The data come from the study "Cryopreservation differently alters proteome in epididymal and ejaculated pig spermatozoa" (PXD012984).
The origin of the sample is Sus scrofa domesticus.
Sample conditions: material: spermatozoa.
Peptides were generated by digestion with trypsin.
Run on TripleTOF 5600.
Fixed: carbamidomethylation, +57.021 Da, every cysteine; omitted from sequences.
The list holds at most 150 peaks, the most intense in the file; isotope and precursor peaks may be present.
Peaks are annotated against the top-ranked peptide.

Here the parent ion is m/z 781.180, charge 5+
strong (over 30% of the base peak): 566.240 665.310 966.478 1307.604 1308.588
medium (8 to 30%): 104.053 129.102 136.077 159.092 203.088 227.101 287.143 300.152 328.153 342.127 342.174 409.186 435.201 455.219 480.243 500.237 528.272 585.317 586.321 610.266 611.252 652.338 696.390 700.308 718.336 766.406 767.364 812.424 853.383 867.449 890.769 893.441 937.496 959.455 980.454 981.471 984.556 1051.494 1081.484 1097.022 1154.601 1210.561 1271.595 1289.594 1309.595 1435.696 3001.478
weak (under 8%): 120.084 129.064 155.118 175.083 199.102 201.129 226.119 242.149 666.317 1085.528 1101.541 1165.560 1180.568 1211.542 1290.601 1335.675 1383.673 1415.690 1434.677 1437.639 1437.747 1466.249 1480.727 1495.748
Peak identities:
435.20,y3 +MER
566.24,y4 +M
665.31,y5 +V
853.38,y7 +ST
966.48,y8 +L
1081.48,y9 +D
1210.56,y10 +E
1307.60,y11 +P
1435.70,y12 +K
718.34,y12^2
1335.68,y25^2
890.77,y25^3
959.46,b10
1101.54,b12 +AA
1289.59,y11-H2O
700.31,b7-H2O
227.10,int. PE
242.15,int. ALG
328.15,int. PET
342.13,int. PED
409.19,int. HGVD
500.24,int. PETTA
104.05,M immonium
159.09,W immonium
666.32,y5 M+1
1290.60,y11-H2O M+1
Candidate peptides: {"ASMPETTALGAAMAAGAAHGVDVWSLKPEDLSTVMMER": "90%"}
Modifications: none; Theoretical neutral mass: 3900.8519 Da; Bond coverage: 12 of 37; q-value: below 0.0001